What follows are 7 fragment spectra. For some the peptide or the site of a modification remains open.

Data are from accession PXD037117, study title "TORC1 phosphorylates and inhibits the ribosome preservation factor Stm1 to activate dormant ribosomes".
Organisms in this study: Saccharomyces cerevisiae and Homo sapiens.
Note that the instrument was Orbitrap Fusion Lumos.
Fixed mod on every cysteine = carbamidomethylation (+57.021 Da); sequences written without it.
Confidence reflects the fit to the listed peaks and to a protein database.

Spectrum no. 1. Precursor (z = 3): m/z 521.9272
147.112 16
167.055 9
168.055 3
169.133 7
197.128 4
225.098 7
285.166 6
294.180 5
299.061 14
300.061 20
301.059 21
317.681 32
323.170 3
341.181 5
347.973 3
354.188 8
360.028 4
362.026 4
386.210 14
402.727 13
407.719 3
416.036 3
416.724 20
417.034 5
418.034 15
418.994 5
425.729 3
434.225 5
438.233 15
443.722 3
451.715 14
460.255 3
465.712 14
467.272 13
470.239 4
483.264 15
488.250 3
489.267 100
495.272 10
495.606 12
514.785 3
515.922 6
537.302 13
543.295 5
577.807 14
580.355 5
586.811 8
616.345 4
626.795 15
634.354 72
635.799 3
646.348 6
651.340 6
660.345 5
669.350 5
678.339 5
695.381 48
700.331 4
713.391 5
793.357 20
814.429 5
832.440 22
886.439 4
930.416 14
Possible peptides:
1. RQS[+79.9663]ILDHPVGSFK (confidence 99%)
PTMs: phosphorylation on S3
Calculated mass: 1562.7606 Da
Peak identities: y1 at 147.112 | int PV-CO at 169.133 | int PV at 197.128 | b2 at 285.166 | y2 at 294.180 | y6²⁺ at 317.681 | int PVGS at 341.181 | b3-H3PO4 at 354.188 | y7²⁺ at 386.210 | b7-H3PO4²⁺ at 416.724 | y4 at 438.233 | y8²⁺ at 443.722 | b7²⁺ at 465.712 | b4-H3PO4 at 467.272 | int PVGSF at 488.250 | p-H3PO4³⁺ at 489.267 | b9-H3PO4²⁺ at 514.785 | p-H2O³⁺ at 515.922 | y5 at 537.302 | b10-H3PO4²⁺ at 543.295 | b5-H3PO4 at 580.355 | b11-H3PO4²⁺ at 586.811 | y6-H2O at 616.345 | b11-H2O²⁺ at 626.795 | y6 at 634.354 | b11²⁺ at 635.799 | b6-H3PO4 at 695.381 | b12-H2O²⁺ at 700.331 | b6 at 793.357 | b7-H3PO4 at 832.440 | y8 at 886.439 | b7 at 930.416

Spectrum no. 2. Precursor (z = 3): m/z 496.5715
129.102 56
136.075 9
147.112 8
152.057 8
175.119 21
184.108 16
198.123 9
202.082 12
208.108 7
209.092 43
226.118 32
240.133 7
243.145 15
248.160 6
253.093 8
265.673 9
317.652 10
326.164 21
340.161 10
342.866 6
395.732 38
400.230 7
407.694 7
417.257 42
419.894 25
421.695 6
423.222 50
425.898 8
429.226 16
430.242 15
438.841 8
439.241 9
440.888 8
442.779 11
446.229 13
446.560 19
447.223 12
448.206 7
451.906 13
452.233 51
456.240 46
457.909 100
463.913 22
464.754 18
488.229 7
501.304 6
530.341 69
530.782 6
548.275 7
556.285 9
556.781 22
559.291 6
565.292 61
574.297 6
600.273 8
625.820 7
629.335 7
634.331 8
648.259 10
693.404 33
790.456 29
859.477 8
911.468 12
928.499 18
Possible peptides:
1. NKSNSS[+79.9663]PYLNKR (confidence 90%)
2. NKSNS[+79.9663]SPYLNKR (confidence 5%)
Too few site-determining ions to place the modification firmly.
PTMs: phosphorylation on S6
Calculated mass: 1486.6930 Da
Peak identities under the best match: immonium Y at 136.075 | y1 at 175.119 | b2-NH3 at 226.118 | b2 at 243.145 | y4²⁺ at 265.673 | y6²⁺ at 395.732 | y3-NH3 at 400.230 | y3 at 417.257 | y7-H3PO4²⁺ at 430.242 | p-H3PO4³⁺ at 463.913 | y4 at 530.341 | y9-H3PO4²⁺ at 530.782 | y10-H3PO4²⁺ at 574.297 | b6-H3PO4 at 600.273 | y5 at 693.404 | y6 at 790.456 | y7-H3PO4 at 859.477

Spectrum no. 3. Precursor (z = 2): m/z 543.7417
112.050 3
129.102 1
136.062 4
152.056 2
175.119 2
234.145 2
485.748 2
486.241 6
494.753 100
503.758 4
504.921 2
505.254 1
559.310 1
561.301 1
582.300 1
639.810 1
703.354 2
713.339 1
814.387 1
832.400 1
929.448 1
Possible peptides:
1. REVGAS[+79.9663]MTR (confidence 95%)
PTMs: phosphorylation on S6
Calculated mass: 1085.4689 Da
Peak identities: y1 at 175.119 | p-H3PO4²⁺ at 494.753 | b6-H3PO4 at 582.300 | y7-H3PO4 at 703.354 | b7-H3PO4 at 713.339 | b8-H3PO4 at 814.387 | y8-H3PO4 at 832.400

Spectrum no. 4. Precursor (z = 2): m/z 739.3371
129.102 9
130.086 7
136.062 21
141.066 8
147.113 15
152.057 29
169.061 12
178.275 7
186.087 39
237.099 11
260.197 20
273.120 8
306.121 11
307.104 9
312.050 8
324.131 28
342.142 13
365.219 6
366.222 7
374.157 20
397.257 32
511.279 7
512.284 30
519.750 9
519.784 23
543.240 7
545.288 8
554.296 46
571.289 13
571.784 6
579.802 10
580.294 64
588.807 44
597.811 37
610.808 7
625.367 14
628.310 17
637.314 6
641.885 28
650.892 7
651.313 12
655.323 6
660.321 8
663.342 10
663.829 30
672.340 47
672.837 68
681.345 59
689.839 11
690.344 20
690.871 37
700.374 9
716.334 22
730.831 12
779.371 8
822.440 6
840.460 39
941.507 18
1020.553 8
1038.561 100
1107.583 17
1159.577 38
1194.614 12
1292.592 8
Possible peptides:
1. ANSS[+79.9663]PTTNIDHLK (confidence 99%)
PTMs: phosphorylation on S4
Calculated mass: 1476.6610 Da
Peak identities: y1-H2O at 129.102 | y1-NH3 at 130.086 | y1 at 147.113 | b2-NH3 at 169.061 | b2 at 186.087 | y2 at 260.197 | b3 at 273.120 | b4-H3PO4 at 342.142 | y3 at 397.257 | y4 at 512.284 | y9²⁺ at 519.784 | y10-H3PO4²⁺ at 554.296 | y11-H3PO4²⁺ at 597.811 | y5 at 625.367 | p-H3PO4²⁺ at 690.344 | p-NH3²⁺ at 730.831 | y7 at 840.460 | y8 at 941.507 | y9-H2O at 1020.553 | y9 at 1038.561 | y10-H3PO4 at 1107.583 | y11-H3PO4 at 1194.614 | y11 at 1292.592

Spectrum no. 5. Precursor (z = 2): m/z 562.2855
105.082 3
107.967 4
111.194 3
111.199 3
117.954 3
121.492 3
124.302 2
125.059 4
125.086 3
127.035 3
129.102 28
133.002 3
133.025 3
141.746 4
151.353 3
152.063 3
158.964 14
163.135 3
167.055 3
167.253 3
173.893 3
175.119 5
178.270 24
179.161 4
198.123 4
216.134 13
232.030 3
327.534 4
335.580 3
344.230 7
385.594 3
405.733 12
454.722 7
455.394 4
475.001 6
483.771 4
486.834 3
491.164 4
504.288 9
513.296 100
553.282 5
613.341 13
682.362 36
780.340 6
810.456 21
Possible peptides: no peptide assigned

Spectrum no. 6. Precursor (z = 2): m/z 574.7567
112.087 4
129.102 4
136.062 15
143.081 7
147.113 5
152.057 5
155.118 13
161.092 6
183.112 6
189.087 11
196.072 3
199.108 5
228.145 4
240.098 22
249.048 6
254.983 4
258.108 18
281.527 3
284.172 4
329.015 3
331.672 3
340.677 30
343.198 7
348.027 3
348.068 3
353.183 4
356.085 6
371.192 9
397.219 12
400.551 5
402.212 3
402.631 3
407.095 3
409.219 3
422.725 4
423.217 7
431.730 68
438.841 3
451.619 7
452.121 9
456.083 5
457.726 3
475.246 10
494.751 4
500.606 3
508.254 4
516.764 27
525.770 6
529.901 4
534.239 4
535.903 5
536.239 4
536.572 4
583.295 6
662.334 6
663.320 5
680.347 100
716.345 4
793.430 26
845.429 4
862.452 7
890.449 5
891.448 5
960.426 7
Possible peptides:
1. TSS[+79.9663]LPNQGHK (confidence 99%)
PTMs: phosphorylation on S3
Calculated mass: 1147.5023 Da
Peak identities: y1-H2O at 129.102 | y1 at 147.113 | a2 at 161.092 | b2 at 189.087 | b3-H3PO4 at 258.108 | y2 at 284.172 | y6²⁺ at 340.677 | b3 at 356.085 | b4-H3PO4 at 371.192 | y7²⁺ at 397.219 | y8-H3PO4²⁺ at 431.730 | y9-H3PO4²⁺ at 475.246 | p-H3PO4²⁺ at 525.770 | int PNQGH at 534.239 | y5 at 583.295 | y6-NH3 at 663.320 | y6 at 680.347 | y7 at 793.430 | y8-H3PO4 at 862.452 | y8 at 960.426

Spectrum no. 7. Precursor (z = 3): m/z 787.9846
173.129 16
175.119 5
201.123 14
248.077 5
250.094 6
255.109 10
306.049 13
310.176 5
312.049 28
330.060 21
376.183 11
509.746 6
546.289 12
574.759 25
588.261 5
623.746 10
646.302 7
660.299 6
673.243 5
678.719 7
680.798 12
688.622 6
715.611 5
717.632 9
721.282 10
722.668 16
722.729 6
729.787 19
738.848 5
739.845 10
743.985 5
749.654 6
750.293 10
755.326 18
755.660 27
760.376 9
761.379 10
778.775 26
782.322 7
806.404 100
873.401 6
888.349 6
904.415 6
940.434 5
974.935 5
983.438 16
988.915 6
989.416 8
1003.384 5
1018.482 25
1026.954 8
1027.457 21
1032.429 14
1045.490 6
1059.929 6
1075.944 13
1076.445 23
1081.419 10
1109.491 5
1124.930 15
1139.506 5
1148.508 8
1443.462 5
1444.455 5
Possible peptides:
1. ISSGQDERHS[+79.9663]S[+79.9663]PDPYGINDK (confidence 98%)
PTMs: phosphorylation on S10 and phosphorylation on S11
Calculated mass: 2360.9312 Da
Peak identities: a2 at 173.129 | b2 at 201.123 | y3 at 376.183 | y9²⁺ at 509.746 | y5 at 546.289 | b6 at 588.261 | b11-H3PO4²⁺ at 623.746 | int PYGIND at 660.299 | y18³⁺ at 721.282 | b13-H3PO4²⁺ at 729.787 | y19³⁺ at 750.293 | p-H3PO4³⁺ at 755.326 | p-H3PO4³⁺ iso1 at 755.660 | b13²⁺ at 778.775 | y7 at 806.404 | b8 at 873.401 | b16-H3PO4²⁺ at 888.349 | y8-NH3 at 904.415 | y17-H3PO4²⁺ at 988.915 | y17-H3PO4²⁺ iso1 at 989.416 | y9 at 1018.482 | y18-H3PO4²⁺ at 1032.429 | y19-H3PO4²⁺ at 1075.944 | y19-H3PO4²⁺ iso1 at 1076.445 | y18²⁺ at 1081.419 | y19²⁺ at 1124.930